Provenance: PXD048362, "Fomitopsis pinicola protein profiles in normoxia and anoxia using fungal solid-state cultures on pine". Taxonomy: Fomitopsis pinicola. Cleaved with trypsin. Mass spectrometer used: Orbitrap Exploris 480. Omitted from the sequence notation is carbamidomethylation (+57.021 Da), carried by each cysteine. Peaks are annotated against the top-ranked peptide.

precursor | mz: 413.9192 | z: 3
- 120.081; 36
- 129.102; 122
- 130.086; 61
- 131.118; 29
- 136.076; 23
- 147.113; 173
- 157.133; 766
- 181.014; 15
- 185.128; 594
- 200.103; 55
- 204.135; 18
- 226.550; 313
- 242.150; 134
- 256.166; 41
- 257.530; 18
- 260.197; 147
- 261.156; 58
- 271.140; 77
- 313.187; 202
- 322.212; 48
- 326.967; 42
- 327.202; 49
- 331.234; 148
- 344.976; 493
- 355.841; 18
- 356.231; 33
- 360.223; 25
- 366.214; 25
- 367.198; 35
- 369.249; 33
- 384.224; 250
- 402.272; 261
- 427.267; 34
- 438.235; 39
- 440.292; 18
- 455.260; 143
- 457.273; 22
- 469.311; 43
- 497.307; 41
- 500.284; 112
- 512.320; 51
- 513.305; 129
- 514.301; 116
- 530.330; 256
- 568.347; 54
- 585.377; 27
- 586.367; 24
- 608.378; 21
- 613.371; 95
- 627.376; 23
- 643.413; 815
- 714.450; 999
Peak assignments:
147.113,y1
204.135,y2
261.156,y3
360.223,y4
457.273,y5
514.301,y6
627.376,y7
500.284,b4
613.371,b5
129.102,y1-18
130.086,y1-17
585.377,a5
Peptide: RLTELIGPVGGK - 90%
PTMs: none | Calculated monoisotopic mass: 1238.7347 Da | Mass error: +0.9 ppm | Backbone bonds with an ion: 8 of 11 | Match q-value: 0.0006